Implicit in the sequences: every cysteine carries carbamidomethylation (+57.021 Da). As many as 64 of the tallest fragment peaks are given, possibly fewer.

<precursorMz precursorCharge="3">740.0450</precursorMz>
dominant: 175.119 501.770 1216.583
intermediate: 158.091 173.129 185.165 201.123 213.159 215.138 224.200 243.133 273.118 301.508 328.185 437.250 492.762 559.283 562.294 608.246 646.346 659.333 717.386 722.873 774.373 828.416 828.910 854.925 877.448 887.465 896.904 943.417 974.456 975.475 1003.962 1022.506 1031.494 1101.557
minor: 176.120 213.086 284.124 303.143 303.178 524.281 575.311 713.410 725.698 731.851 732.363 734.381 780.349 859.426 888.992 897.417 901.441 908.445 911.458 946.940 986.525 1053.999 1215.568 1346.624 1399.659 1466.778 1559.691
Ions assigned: 175.119: y1, 575.311: y5, 646.346: y6, 717.386: y7, 437.250: y8^2+, 501.770: y9^2+, 559.283: y10^2+, 722.873: y13^2+, 828.910: y15^2+, 659.333: y17^3+, 243.133: b2, 562.294: b4, 774.373: b6, 887.465: b7, 986.525: b8, 1101.557: b9, 1216.583: b10, 908.445: b16^2+, 1022.506: b18^2+, 158.091: y1-NH3, 273.118: y2-NH3, 492.762: y9-H2O^2+, 1215.568: y11-NH3, 215.138: a2, 185.165: LV-CO internal, 213.086: PD internal, 213.159: LV internal, 328.185: DLV internal
Potential peptides:
1. LEYRPDLVDDERAAATLDR [99%]
Mods: none
Theoretical neutral mass: 2217.1026 Da
Precursor mass error: +4.8 ppm
Explained intensity: 69%
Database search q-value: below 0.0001

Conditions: The sample analysed here came from Streptomyces peucetius subsp. caesius. The digestion used trypsin. Fragmentation by HCD; spectra measured on Q Exactive HF.